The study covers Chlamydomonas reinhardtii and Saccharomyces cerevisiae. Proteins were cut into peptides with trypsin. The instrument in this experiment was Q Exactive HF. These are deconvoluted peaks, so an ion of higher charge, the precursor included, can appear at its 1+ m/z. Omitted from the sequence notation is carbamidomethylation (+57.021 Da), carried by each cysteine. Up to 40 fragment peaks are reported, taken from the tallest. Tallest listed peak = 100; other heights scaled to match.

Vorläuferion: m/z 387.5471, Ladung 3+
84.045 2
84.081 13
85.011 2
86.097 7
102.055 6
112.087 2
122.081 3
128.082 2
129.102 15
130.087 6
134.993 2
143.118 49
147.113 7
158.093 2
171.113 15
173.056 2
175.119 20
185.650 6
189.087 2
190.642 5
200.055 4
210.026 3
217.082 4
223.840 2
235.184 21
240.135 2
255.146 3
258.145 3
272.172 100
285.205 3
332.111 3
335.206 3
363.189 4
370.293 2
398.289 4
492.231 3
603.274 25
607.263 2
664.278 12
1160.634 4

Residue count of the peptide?
Its length is 10 residues.

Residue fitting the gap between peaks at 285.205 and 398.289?
The interval measures 113.084 and matches leucine or isoleucine (L/I), residue mass 113.084.

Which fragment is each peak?
y1: 147.113
y3: 363.189
y4: 492.231
y5: 607.263
y6: 664.278
b2: 285.205
b3: 398.289
b6++: 335.206
y1-H2O: 129.102
y1-NH3: 130.087
y2-H2O: 258.145
b3-H2O++: 190.642
a3: 370.293
precursor: 1160.634
imm(E-H2O): 84.045
imm(K-NH3): 84.081
imm(L/I): 86.097
imm(E): 102.055
imm(R-NH3): 112.087

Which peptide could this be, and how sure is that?
RKLVGDESEK
Confidence in the match: 99%
Runners-up: n/a

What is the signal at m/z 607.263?
m/z 607.263 is y5: the last 5 residues (DESEK), charge 1+.